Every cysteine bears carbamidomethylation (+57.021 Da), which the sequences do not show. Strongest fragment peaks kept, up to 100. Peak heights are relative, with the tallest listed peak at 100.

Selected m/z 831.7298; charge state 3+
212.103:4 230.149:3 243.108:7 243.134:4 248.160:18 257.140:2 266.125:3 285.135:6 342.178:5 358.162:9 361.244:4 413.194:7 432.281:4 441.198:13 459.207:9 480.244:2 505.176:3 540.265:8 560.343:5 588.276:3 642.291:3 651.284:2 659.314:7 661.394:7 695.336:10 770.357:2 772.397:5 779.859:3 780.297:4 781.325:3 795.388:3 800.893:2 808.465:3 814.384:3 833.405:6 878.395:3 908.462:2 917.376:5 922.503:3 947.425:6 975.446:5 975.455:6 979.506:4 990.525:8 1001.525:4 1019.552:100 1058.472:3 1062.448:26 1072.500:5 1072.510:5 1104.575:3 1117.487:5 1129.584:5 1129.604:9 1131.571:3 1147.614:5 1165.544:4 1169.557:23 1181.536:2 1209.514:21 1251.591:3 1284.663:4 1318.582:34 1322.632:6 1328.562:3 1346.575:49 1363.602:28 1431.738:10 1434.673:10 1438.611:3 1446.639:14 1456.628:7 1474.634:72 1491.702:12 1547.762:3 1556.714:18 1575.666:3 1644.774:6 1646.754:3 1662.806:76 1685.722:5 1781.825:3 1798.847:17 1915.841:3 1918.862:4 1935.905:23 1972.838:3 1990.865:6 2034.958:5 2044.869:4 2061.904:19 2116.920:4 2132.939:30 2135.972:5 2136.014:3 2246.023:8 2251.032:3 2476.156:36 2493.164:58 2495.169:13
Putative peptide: (+27.99)-TLDTVHHDDFHQPNFTGAAITK
Confidence: highly likely, 90%
Modified residues: formylation on the N-terminus
Molecular formula: C110H161N31O36
Identified fragments:
212.103: internal-PN
230.149: y2-H2O
243.134: b2
248.160: y2
257.140: internal-FH-CO
266.125: internal-HQ
285.135: internal-FH
358.162: b3
361.244: y3
413.194: internal-FHQ
432.281: y4
441.198: b4-H2O
459.207: b4
505.176: internal-HHDD
540.265: b5-H2O
560.343: y6
588.276: internal-PNFTGA
661.394: y7
695.336: b6
814.384: b7-H2O
922.503: y9
947.425: b8
1019.552: y10
1062.448: b9
1129.604: y11-H2O
1147.614: y11
1209.514: b10
1284.663: y12
1318.582: a11
1328.562: b11-H2O
1346.575: b11
1431.738: y13
1446.639: a12
1456.628: b12-H2O
1474.634: b12
1644.774: y15-NH3
1685.722: b14
1781.825: y16-NH3
1798.847: y16
1915.841: b16-H2O
1935.905: y17
1972.838: b17-H2O
1990.865: b17
2034.958: y18
2044.869: b18-NH3
2061.904: b18
2132.939: b19
2136.014: y19
2246.023: b20
2251.032: y20
2493.164: prec

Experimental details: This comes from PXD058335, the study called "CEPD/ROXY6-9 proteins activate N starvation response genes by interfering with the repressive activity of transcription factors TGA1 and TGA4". The sample derives from Arabidopsis thaliana. Conditions of this sample: strain: Col-0; material: root; treatment: biotin 150 µM, 1 h; extract: streptavidin pull-down of biotinylated proteins. Digest: trypsin. Measured on Q Exactive HF. Note that fragments of known charge are reported as if singly charged.